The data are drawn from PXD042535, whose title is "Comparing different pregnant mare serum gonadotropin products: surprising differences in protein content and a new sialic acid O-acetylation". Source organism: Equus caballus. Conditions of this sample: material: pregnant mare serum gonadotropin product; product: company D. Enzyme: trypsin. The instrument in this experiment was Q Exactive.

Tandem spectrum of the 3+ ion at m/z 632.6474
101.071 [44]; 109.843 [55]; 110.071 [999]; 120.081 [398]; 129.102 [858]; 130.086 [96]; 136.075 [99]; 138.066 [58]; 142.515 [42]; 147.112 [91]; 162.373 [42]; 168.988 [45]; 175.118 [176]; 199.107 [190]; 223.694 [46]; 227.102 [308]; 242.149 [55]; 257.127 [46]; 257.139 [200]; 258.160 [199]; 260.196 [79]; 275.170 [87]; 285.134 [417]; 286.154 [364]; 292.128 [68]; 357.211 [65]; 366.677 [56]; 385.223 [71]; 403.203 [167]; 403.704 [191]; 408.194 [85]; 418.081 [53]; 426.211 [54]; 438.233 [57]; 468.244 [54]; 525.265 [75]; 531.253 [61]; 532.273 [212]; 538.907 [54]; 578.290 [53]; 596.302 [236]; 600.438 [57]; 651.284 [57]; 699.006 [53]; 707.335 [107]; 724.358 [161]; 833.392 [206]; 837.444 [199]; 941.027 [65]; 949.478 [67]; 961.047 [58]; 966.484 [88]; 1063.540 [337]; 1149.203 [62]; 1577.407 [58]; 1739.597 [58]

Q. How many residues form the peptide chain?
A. 16 amino acid residues.

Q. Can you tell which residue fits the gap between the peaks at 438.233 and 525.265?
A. Observed difference: 87.032. Matching residue: serine (S). Residue mass: 87.032.

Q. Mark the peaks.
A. 101.071 Q immonium, 110.071 H immonium, 120.081 F immonium, 129.102 y1-H2O, 130.086 y1-NH3, 136.075 Y immonium, 147.112 y1, 199.107 TP internal, 227.102 PE internal, 242.149 LQ internal, 257.139 a2, 275.170 y2, 285.134 b2, 292.128 YQ internal, 366.677 b6(2+), 408.194 b7-H2O(2+), 438.233 y3, 468.244 PELQ internal, 525.265 y4, 532.273 y9(2+), 578.290 y5-H2O, 596.302 y5, 707.335 y6-NH3, 724.358 y6, 833.392 b7, 837.444 y7, 966.484 y8, 1063.540 y9

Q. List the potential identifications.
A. HFGKDFTPELQASYQK [99%]

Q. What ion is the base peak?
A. The peak at m/z 110.071 belongs to H immonium, i.e. the immonium ion of histidine.